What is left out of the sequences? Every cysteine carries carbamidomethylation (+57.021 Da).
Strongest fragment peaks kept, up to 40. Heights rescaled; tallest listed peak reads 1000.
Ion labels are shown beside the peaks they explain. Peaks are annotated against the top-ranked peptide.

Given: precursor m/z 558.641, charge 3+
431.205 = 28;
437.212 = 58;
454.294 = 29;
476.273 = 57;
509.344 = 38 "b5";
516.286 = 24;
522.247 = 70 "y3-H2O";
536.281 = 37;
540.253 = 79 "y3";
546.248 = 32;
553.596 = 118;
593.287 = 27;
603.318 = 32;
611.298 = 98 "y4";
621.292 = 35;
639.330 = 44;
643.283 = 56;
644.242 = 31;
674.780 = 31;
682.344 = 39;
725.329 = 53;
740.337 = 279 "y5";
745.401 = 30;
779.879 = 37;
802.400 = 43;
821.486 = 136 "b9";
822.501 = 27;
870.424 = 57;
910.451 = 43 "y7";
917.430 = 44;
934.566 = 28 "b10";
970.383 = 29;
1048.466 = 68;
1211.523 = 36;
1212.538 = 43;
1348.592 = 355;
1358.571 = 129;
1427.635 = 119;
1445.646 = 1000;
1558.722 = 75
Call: GKPIIPSAGIEAW[Oxidation]YR (0.40)

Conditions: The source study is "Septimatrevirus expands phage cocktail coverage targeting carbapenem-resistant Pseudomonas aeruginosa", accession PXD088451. The peptides come from proteins digested with trypsin. The mass spectrometer was timsTOF HT.